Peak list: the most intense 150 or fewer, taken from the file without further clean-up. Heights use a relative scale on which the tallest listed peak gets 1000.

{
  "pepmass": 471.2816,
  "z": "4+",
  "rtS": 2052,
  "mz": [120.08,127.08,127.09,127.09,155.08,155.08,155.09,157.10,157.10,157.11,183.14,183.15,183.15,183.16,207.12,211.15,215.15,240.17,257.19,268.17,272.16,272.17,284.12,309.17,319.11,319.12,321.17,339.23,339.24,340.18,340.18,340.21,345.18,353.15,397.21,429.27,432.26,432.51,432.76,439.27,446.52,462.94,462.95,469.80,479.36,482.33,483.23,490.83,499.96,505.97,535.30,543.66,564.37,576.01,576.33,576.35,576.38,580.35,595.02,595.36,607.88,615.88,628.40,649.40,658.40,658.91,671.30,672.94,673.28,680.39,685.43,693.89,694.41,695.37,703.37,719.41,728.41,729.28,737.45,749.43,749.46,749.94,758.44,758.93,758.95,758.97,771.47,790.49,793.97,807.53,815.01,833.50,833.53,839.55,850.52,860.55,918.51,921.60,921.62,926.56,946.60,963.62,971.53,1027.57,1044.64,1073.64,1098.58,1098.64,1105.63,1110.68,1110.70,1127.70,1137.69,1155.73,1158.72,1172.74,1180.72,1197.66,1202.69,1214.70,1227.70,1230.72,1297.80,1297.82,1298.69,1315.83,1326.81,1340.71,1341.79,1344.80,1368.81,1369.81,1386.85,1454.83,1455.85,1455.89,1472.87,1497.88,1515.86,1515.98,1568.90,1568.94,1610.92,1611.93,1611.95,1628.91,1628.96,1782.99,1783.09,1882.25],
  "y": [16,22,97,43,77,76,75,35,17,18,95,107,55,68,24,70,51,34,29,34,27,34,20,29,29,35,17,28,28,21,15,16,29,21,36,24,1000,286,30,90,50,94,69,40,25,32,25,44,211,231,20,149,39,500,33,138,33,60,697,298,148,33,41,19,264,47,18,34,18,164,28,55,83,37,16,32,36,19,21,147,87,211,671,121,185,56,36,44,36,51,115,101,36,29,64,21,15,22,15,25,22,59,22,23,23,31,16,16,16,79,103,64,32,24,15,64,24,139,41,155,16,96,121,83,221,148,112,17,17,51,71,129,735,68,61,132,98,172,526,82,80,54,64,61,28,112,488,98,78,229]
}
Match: VGPIEATSFILRAVRPR (0.99)
Modifications: none | Molecular formula: C85H144N26O22 | Share of listed intensity explained: 66% | Backbone bonds with an ion: 11 of 16 | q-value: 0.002 | Source protein: Interleukin-27 subunit beta (EBI3, Q14213) | Position in protein: 180-196 | Protein's organism: Homo sapiens | Precursor neutral mass: 1881.097 Da | Stretches of unproven order: I10-V14, P16-R17
Fragment matches: 432.26 y15⁴⁺, 1386.85 y12, 595.02 y16³⁺, 758.44 y13²⁺, 1515.86 y13, 576.01 y15³⁺, 1628.96 y14, 595.36 y16³⁺+i, 432.51 y15⁴⁺+i, 658.40 y11²⁺, 505.97 y13³⁺, 749.94 y13-NH3²⁺, 758.95 y13²⁺+i, 1497.88 y13-H2O, 543.66 y14³⁺, 607.88 y10²⁺, 1315.83 y11, 749.43 y13-H2O²⁺, 576.35 y15³⁺+i, 1369.81 y12-NH3, 1297.80 y11-H2O, 815.01 y14²⁺, 183.15 int(PI-CO), 1782.99 y16, 127.09 int(GP-CO), 439.27 y11³⁺, 694.41 y12²⁺+i, 1110.68 y9-NH3, 155.08 int(GP), 1368.81 y12-H2O, 211.15 int(PI), 462.95 y12³⁺, 1454.83 b14, 1610.92 b15, 850.52 y7-NH3, 1127.70 y9, 1455.85 b14+i, 1611.93 b15+i, 963.62 y8-NH3, 693.89 y12²⁺, 446.52 y16⁴⁺, 658.91 y11²⁺+i, 490.83 y8²⁺, 564.37 y9²⁺, 397.21 int(GPIE), 157.10 b2, 272.17 y2, 268.17 int(GPI), 719.41 b14-NH3²⁺, 482.33 y8-NH3²⁺, 432.76 y15⁴⁺+2i, 685.43 y12-NH3²⁺, 1611.95 y14-NH3, 737.45 y6-NH3, 649.40 y11-H2O²⁺, 157.11 y1-H2O, 120.08 F immonium, 340.18 int(PIE)

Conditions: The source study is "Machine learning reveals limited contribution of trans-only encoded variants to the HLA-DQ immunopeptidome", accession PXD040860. Sample origin: Homo sapiens. Which protease was used? None; the peptides were measured undigested. The mass spectrometer was TripleTOF 5600.